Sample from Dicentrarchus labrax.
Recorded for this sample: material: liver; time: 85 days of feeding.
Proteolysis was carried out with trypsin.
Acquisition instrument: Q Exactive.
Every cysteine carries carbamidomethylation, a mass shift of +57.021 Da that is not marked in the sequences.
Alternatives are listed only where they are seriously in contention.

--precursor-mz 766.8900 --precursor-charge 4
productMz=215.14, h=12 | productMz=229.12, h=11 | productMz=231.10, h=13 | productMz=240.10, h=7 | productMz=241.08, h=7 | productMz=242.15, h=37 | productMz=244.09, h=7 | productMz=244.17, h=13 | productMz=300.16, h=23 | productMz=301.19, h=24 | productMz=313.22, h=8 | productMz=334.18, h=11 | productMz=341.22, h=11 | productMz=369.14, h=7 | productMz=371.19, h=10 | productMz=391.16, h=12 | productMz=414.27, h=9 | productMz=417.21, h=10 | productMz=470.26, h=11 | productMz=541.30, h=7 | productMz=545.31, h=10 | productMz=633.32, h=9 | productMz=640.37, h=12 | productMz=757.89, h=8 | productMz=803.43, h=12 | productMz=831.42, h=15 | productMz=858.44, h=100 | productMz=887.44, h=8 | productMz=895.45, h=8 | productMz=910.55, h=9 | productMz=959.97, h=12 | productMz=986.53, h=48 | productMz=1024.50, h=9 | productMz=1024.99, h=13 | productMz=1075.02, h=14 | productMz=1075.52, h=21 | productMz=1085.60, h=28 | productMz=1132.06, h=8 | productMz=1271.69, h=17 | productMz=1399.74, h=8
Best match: AVAVELGYLTEEQFDQWVKPSEMLGPK (99%)
Monoisotopic mass: 3063.5263 Da | Precursor error: +1.5 ppm | Bond coverage: 20 of 26 | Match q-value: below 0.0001 | Protein match: Fumarate hydratase, mitochondrial (fh, A0A8P4K5Y6) | Residues: 473-499 | Species: Dicentrarchus labrax | Residues the ladder does not order: A1-A3, L6-G7, P20-E22, P26-K27
Explained peaks:
productMz=215.14, h=12, label=LT internal | productMz=229.12, h=11, label=VE internal | productMz=231.10, h=13, label=TE internal | productMz=240.10, h=7, label=unknown | productMz=241.08, h=7, label=unknown | productMz=242.15, h=37, label=b3 | productMz=244.09, h=7, label=DQ internal | productMz=244.17, h=13, label=y2 | productMz=300.16, h=23, label=AVE internal | productMz=301.19, h=24, label=y3 | productMz=313.22, h=8, label=a4 | productMz=334.18, h=11, label=LGY internal | productMz=341.22, h=11, label=b4 | productMz=369.14, h=7, label=unknown | productMz=371.19, h=10, label=unknown | productMz=391.16, h=12, label=QFD internal | productMz=414.27, h=9, label=y4 | productMz=417.21, h=10, label=unknown | productMz=470.26, h=11, label=b5 | productMz=541.30, h=7, label=unknown | productMz=545.31, h=10, label=y5 | productMz=633.32, h=9, label=unknown | productMz=640.37, h=12, label=b7 | productMz=757.89, h=8, label=y13^2 | productMz=803.43, h=12, label=b8 | productMz=831.42, h=15, label=y14^2 | productMz=858.44, h=100, label=y8 | productMz=887.44, h=8, label=unknown | productMz=895.45, h=8, label=y15^2 | productMz=910.55, h=9, label=unknown | productMz=959.97, h=12, label=y16^2 | productMz=986.53, h=48, label=y9 | productMz=1024.50, h=9, label=y17^2 | productMz=1024.99, h=13, label=y17^2 iso1 | productMz=1075.02, h=14, label=y18^2 | productMz=1075.52, h=21, label=y18^2 iso1 | productMz=1085.60, h=28, label=y10 | productMz=1132.06, h=8, label=unknown | productMz=1271.69, h=17, label=y11 | productMz=1399.74, h=8, label=y12